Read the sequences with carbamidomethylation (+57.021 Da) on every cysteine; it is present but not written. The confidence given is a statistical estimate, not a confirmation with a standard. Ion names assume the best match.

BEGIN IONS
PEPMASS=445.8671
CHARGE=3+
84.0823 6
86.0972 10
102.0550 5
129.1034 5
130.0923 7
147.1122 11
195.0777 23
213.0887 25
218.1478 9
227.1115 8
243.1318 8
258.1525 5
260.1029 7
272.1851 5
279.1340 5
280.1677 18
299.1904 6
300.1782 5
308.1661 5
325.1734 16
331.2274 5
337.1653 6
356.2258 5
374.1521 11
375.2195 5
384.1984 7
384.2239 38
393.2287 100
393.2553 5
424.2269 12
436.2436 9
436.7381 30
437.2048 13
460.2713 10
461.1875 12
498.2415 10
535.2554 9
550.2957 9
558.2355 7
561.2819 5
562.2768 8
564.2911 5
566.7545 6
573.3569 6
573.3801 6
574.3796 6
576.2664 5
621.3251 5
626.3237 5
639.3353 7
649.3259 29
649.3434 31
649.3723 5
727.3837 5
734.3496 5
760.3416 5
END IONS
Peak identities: 147.1122 [y1+], 424.2269 [y4+], 649.3259 [y6+], 325.1734 [y6++], 260.1029 [b2+], 374.1521 [b3+], 461.1875 [b4+], 558.2355 [b5+], 129.1034 [y1-H2O+], 535.2554 [y5-NH3+], 84.0823 [imm(K-NH3)], 102.0550 [imm(E)]
Candidate peptides:
1) VCNSPEPQYGGK	good, 90%
Modifications: only the fixed ones | Chemical formula: C56H86N16O20S | Explained intensity: 21% | Bonds covered: 7 of 11 | From protein: Thrombospondin-2 (THBS2, P35442) | Protein's organism: Homo sapiens | Neutral mass: 1334.579 Da | Residues whose order the peaks leave open: V1-C2, P7-Q8, Y9-G11

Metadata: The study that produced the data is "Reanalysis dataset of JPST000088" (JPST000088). This one is from Homo sapiens. Proteolytic enzyme: trypsin. Mass spectrometer used: TripleTOF 5600.